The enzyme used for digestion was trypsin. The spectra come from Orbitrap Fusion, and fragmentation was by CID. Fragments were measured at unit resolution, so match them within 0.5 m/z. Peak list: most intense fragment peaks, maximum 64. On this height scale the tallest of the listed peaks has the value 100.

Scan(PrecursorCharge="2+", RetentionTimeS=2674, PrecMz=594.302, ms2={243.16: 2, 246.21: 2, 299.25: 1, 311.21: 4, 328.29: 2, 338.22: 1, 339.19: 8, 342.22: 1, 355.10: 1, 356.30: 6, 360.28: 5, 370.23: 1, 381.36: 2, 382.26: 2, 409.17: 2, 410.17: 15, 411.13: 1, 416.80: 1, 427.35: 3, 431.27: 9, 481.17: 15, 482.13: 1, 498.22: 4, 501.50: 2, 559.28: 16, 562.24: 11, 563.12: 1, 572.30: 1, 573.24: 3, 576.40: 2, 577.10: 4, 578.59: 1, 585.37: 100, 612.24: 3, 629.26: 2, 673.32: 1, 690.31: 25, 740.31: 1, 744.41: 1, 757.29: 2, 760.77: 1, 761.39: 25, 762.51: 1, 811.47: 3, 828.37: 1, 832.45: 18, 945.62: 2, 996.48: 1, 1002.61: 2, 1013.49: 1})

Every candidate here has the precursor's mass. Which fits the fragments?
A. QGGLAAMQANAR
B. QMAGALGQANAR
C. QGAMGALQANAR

Choose A, QGGLAAMQANAR.

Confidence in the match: 99%
Fragment matches:
- precursor-H2O++, 585.37
- y7+, 761.39
- y6+, 690.31
- y8+, 832.45
- y5+, 559.28
- b6-NH3+, 481.17
- b5-NH3+, 410.17
- y4+, 431.27
- b4-NH3+, 339.19
- b4+, 356.30
- y3+, 360.28
- b6+, 498.22
- b7-NH3+, 612.24
- b5+, 427.35
- b9-NH3+, 811.47
- b7+, 629.26
- b3+, 243.16
- b6-NH3+ isotope, 482.13
- y7+ isotope, 762.51
- b5-NH3+ isotope, 411.13